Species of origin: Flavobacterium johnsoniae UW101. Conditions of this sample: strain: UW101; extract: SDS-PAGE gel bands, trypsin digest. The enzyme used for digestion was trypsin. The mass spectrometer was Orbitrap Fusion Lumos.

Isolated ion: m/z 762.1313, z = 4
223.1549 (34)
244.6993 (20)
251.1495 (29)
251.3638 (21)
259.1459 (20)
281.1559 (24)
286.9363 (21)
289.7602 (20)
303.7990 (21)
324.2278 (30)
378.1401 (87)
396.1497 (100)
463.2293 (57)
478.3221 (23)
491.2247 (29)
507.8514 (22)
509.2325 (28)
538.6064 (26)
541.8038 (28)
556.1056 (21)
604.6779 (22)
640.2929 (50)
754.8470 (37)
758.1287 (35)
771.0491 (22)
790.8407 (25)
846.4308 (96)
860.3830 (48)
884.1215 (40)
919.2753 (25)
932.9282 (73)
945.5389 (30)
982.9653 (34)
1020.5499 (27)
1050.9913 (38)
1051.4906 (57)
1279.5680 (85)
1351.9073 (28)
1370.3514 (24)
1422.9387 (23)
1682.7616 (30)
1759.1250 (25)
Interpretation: EEHIPILIHVNELTQPQGHSTSGSHER (0.90)
Mass error: -3.4 ppm; Backbone bonds with an ion: 8 of 26; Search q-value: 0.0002; Source protein: 3-methyl-2-oxobutanoate dehydrogenase (2-methylpropanoyl-transferring) (Fjoh_4512, A5FBA2); Neutral mass: 3044.496 Da; Residues the ladder does not order: E1-H3, P5-I8, N11-L13, T14-Q15, P16-H19, S20-R27
Assignments: 396.1497 b3 | 846.4308 y23³⁺ | 378.1401 b3-H2O | 1279.5680 y12 | 932.9282 y17²⁺ | 1051.4906 y19²⁺+i | 640.2929 y12²⁺ | 860.3830 y8 | 884.1215 y24³⁺ | 1050.9913 y19²⁺ | 754.8470 y14²⁺ | 223.1549 HI-CO internal | 324.2278 IPI internal | 945.5389 b8 | 251.1495 HI internal | 491.2247 b4-H2O | 509.2325 b4 | 541.8038 b9²⁺